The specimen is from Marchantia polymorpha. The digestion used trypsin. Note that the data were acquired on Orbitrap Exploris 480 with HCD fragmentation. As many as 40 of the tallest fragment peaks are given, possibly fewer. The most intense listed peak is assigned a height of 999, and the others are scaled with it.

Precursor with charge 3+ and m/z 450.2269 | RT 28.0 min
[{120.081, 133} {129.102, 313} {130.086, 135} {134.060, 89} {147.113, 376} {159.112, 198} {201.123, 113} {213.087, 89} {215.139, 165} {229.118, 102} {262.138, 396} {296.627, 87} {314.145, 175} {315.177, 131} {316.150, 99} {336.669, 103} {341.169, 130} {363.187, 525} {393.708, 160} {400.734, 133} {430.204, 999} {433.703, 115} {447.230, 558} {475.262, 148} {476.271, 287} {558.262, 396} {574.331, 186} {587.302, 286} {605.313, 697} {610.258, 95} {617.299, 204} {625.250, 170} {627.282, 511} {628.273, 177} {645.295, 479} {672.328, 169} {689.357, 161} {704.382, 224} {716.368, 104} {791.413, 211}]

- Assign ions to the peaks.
  y1-H2O at 129.10, y1-NH3 at 130.09, y1 at 147.11, VE-CO internal at 201.12, LT internal at 215.14, VE internal at 229.12, y2 at 262.14, b6-H2O++ at 314.15, b3 at 315.18, SVE internal at 316.15, y3 at 363.19, b4 at 430.20, y4 at 476.27, b5 at 558.26, y5-H2O at 587.30, y5 at 605.31, a6 at 617.30, b6-H2O at 627.28, b6-NH3 at 628.27, b6 at 645.30, y6 at 704.38, y7 at 791.41

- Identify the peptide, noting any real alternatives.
  RASDQSVELTDK
Match confidence: confident, 99%